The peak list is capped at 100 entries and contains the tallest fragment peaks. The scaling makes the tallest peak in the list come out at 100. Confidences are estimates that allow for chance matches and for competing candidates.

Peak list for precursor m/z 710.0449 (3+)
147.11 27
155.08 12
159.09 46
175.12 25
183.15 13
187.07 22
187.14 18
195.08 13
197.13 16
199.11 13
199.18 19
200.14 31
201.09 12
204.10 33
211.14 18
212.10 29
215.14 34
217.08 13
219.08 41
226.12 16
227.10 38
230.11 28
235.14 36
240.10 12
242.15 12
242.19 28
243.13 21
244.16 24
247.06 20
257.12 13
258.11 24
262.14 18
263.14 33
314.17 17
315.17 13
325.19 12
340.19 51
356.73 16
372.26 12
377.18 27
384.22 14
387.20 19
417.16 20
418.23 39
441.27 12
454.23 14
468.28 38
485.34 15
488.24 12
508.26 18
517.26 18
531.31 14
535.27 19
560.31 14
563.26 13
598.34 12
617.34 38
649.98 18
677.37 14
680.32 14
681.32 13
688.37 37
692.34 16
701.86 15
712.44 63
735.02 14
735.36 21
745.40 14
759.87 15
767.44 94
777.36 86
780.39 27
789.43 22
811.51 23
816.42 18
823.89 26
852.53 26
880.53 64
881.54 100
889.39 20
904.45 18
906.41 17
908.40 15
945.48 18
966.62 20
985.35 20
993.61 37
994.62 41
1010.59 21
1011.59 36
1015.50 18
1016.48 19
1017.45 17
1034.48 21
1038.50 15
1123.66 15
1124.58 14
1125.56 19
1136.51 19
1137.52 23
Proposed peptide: TERPIIGILTQEPC(+45.99)LGVDK (prob. 0.99)
Modified residues: methylthio (MMTS) blocking on C14
Calculated monoisotopic mass: 2127.1068 Da
Mass error: +2.9 ppm
Explained intensity: 24%
Protein match: folate gamma-glutamyl hydrolase (LOC103506392, A0A3Q0ILW1)
Position in protein: 4-22
Organism: Diaphorina citri
Measured neutral mass: 2127.113 Da
Peptide ends: one end was not made by the enzyme
Fragment ions: 767.44 -> b7, 777.36 -> y7, 880.53 -> b8, 994.62 -> b9 iso1, 418.23 -> y4, 993.61 -> b9, 147.11 -> y1, 852.53 -> a8, 1034.48 -> y9, 889.39 -> y8-17, 417.16 -> internal PC(+45.99)LG, 387.20 -> b3, 262.14 -> y2, 906.41 -> y8, 1017.45 -> y9-17, 680.32 -> y6, 531.31 -> y5, 384.22 -> b7^2

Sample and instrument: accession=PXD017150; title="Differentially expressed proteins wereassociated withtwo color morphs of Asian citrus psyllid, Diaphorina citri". The sample comes from Diaphorina citri. Proteins were proteolysed with trypsin. The instrument in this experiment was Q Exactive.